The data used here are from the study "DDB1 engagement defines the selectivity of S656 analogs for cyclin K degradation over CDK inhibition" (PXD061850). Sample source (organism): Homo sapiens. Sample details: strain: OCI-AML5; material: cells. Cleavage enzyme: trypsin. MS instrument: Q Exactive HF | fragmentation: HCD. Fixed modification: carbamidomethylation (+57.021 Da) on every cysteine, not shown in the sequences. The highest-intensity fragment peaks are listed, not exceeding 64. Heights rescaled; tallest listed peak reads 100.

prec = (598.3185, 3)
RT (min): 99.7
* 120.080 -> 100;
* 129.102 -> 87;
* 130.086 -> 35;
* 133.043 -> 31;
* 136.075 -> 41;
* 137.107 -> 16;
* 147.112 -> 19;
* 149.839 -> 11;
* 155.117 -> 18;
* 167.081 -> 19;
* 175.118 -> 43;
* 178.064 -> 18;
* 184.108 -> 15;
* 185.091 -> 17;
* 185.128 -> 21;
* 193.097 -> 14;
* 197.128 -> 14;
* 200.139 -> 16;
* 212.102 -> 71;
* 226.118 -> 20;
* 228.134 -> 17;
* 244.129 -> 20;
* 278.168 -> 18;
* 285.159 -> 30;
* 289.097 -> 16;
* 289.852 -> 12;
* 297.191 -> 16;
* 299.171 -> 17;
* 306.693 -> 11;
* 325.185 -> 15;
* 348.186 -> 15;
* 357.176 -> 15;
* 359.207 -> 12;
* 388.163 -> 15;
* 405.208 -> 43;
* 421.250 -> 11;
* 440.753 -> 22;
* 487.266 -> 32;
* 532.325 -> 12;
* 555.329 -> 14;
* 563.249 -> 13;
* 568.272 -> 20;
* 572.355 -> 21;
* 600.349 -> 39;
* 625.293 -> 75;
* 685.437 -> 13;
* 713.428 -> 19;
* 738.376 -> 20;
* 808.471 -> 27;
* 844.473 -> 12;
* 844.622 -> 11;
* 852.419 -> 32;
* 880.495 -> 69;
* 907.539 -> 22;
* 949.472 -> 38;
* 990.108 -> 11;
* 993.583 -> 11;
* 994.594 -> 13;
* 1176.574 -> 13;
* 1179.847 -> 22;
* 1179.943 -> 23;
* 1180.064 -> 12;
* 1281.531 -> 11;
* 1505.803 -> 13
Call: [+26.0157]-FKGQILMPNIGYGSNK
Probability: 85%
Error: -0.3 ppm
Explained intensity: 50%
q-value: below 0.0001
From protein: Large ribosomal subunit protein eL32 (RPL32, P62910)
Position in protein: 49-64
Measured neutral mass: 1791.934 Da
Order taken from the database: F1-G3, S14-N15
Peak assignments:
* 120.080 -> 100 "immonium F";
* 129.102 -> 87 "y1-H2O";
* 130.086 -> 35 "y1-NH3";
* 133.043 -> 31 "unknown";
* 136.075 -> 41 "immonium Y";
* 137.107 -> 16 "unknown";
* 147.112 -> 19 "y1";
* 149.839 -> 11 "unknown";
* 155.117 -> 18 "unknown";
* 167.081 -> 19 "unknown";
* 175.118 -> 43 "unknown";
* 178.064 -> 18 "unknown";
* 184.108 -> 15 "unknown";
* 185.091 -> 17 "unknown";
* 185.128 -> 21 "unknown";
* 193.097 -> 14 "unknown";
* 197.128 -> 14 "unknown";
* 200.139 -> 16 "unknown";
* 212.102 -> 71 "unknown";
* 226.118 -> 20 "unknown";
* 228.134 -> 17 "unknown";
* 244.129 -> 20 "y2-NH3";
* 278.168 -> 18 "unknown";
* 285.159 -> 30 "b2-NH3";
* 289.097 -> 16 "unknown";
* 289.852 -> 12 "unknown";
* 297.191 -> 16 "unknown";
* 299.171 -> 17 "internal GQI";
* 306.693 -> 11 "unknown";
* 325.185 -> 15 "internal PNI";
* 348.186 -> 15 "y3";
* 357.176 -> 15 "unknown";
* 359.207 -> 12 "b3";
* 388.163 -> 15 "unknown";
* 405.208 -> 43 "y4";
* 421.250 -> 11 "unknown";
* 440.753 -> 22 "unknown";
* 487.266 -> 32 "b4";
* 532.325 -> 12 "unknown";
* 555.329 -> 14 "unknown";
* 563.249 -> 13 "unknown";
* 568.272 -> 20 "y5";
* 572.355 -> 21 "a5";
* 600.349 -> 39 "b5";
* 625.293 -> 75 "y6";
* 685.437 -> 13 "a6";
* 713.428 -> 19 "b6";
* 738.376 -> 20 "y7";
* 808.471 -> 27 "unknown";
* 844.473 -> 12 "b7";
* 844.622 -> 11 "unknown";
* 852.419 -> 32 "y8";
* 880.495 -> 69 "unknown";
* 907.539 -> 22 "unknown";
* 949.472 -> 38 "y9";
* 990.108 -> 11 "unknown";
* 993.583 -> 11 "unknown";
* 994.594 -> 13 "unknown";
* 1176.574 -> 13 "y11-NH3";
* 1179.847 -> 22 "unknown";
* 1179.943 -> 23 "unknown";
* 1180.064 -> 12 "unknown";
* 1281.531 -> 11 "unknown";
* 1505.803 -> 13 "unknown"